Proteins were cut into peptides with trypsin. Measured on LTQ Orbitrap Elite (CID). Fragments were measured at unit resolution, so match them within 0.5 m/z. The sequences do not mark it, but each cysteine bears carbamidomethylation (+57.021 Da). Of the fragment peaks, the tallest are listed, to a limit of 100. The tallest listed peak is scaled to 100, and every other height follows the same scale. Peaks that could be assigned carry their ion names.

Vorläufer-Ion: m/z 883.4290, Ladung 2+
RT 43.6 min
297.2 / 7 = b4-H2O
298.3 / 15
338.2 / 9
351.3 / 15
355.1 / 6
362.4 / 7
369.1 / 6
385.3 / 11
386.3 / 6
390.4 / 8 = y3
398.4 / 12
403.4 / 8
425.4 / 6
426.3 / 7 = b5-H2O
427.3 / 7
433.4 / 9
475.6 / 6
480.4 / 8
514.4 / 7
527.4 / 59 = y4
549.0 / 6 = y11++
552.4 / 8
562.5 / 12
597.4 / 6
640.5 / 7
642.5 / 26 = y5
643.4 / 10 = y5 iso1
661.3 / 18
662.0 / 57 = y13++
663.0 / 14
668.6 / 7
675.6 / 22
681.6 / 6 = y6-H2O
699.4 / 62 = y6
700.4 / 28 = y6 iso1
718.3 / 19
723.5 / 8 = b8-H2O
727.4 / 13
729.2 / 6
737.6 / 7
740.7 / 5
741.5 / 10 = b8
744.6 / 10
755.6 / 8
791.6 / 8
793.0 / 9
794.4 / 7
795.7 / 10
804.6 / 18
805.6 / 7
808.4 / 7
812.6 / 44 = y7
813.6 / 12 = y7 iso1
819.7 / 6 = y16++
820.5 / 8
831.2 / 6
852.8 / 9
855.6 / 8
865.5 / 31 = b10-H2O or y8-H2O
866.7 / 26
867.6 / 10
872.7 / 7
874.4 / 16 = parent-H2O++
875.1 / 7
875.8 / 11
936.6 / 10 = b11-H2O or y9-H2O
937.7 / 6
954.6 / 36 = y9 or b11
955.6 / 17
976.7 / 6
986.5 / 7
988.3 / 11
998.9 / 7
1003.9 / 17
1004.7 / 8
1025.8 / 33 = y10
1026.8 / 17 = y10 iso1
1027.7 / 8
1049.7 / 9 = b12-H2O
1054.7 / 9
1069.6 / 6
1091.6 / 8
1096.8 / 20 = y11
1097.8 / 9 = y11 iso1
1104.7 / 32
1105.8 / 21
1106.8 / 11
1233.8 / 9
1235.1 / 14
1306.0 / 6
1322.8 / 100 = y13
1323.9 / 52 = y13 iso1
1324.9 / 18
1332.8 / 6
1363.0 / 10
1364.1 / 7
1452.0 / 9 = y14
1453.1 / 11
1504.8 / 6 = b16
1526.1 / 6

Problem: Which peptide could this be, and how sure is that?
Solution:
1) GASVEPEAAAALGDHQSR - 99%

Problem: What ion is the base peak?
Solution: Peak at m/z 1322.8, assigned y13: the last 13 residues (PEAAAALGDHQSR), charge 1+.